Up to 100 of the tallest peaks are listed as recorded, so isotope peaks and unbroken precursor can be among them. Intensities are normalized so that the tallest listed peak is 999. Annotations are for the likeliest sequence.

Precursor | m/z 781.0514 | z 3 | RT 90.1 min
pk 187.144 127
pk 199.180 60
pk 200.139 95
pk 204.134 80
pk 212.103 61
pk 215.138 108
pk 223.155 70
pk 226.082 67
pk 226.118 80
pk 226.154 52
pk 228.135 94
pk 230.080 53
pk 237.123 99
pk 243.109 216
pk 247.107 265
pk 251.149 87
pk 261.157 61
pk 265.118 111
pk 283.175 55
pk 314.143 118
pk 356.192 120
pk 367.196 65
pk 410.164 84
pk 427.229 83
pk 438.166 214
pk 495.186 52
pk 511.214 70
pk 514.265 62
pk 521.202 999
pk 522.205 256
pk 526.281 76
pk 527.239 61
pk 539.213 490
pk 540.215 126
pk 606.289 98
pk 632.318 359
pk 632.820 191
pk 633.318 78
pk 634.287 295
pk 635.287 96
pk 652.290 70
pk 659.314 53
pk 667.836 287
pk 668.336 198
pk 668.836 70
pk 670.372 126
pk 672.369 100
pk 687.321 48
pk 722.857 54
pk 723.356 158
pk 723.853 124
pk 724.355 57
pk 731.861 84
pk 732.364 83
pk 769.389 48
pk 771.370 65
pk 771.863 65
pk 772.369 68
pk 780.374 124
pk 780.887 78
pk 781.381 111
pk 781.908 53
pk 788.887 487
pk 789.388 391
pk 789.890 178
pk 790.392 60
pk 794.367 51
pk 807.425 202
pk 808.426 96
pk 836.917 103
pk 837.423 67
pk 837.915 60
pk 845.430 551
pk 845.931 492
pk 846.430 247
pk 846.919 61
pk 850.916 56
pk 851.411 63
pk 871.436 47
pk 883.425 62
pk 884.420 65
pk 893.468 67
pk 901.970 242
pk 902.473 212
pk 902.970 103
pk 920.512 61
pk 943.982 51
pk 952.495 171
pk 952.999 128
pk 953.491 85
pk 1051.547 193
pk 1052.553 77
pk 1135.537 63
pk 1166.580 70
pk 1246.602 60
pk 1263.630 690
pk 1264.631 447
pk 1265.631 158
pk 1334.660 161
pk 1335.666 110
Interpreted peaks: 204.134 = y2 | 367.196 = y3 | 514.265 = y4 | 670.372 = y5 | 807.425 = y6 | 920.512 = y7 | 1051.547 = y8 | 526.281 = y8++ | 1166.580 = y9 | 1263.630 = y10 | 632.318 = y10++ | 1334.660 = y11 | 667.836 = y11++ | 731.861 = y12++ | 788.887 = y13++ | 845.430 = y14++ | 901.970 = y15++ | 952.495 = y16++ | 438.166 = b3 | 539.213 = b4 | 652.290 = b5 | 1246.602 = y10-NH3 | 722.857 = y12-H2O++ | 723.356 = y12-NH3++ | 836.917 = y14-NH3++ | 943.982 = y16-NH3++ | 521.202 = b4-H2O | 634.287 = b5-H2O | 247.107 = a2 | 511.214 = a4 | 187.144 = TL-CO internal | 200.139 = LN-CO internal | 215.138 = TL internal | 223.155 = LH-CO internal | 228.135 = LN internal | 237.123 = YT-CO internal | 243.109 = NQ internal | 251.149 = LH internal | 265.118 = YT internal | 314.143 = NQA internal | 356.192 = LNQ internal | 427.229 = LNQA internal | 522.205 = b4-H2O 13C | 540.215 = b4 13C | 632.820 = y10++ 13C | 633.318 = y10++ 13C2 | 635.287 = b5-H2O 13C | 668.336 = y11++ 13C | 668.836 = y11++ 13C2 | 723.853 = y12-NH3++ 13C | 724.355 = y12-NH3++ 13C2 | 732.364 = y12++ 13C | 789.388 = y13++ 13C | 789.890 = y13++ 13C2 | 790.392 = y13++ 13C3 | 808.426 = y6 13C | 837.423 = y14-NH3++ 13C | 845.931 = y14++ 13C | 846.430 = y14++ 13C2 | 902.473 = y15++ 13C | 902.970 = y15++ 13C2 | 952.999 = y16++ 13C | 1052.553 = y8 13C | 1264.631 = y10 13C | 1265.631 = y10 13C2 | 1335.666 = y11 13C
Peptide matches:
* (pyro)-QYYTLLNQAPDMLHRFYGK (99%)
Modifications: cyclisation to pyroglutamate on the N-terminus | Elemental formula: C109H157N27O29S | Error: -1.6 ppm | Intensity explained: 84% | Source protein: Ras GTPase-activating protein-binding protein 1 (G3bp1, P97855) | Protein positions: 18-36 | Species: Mus musculus | Neutral mass: 2340.132 Da

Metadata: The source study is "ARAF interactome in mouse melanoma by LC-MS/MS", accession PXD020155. Material from Mus musculus was analysed. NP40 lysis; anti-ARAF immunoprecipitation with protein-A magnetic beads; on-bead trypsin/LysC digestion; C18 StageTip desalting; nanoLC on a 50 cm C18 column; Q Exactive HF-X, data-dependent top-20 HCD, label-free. Conditions of this sample: strain: NRAS-mutated mouse melanoma cells; material: cultured melanoma cells; medium: HAM F-12 with 10% fetal bovine serum; extract: anti-ARAF immunoprecipitation, on-bead tryptic digest. Cleaved with trypsin. The mass spectrometer used was Q Exactive HF-X, with HCD as the fragmentation method.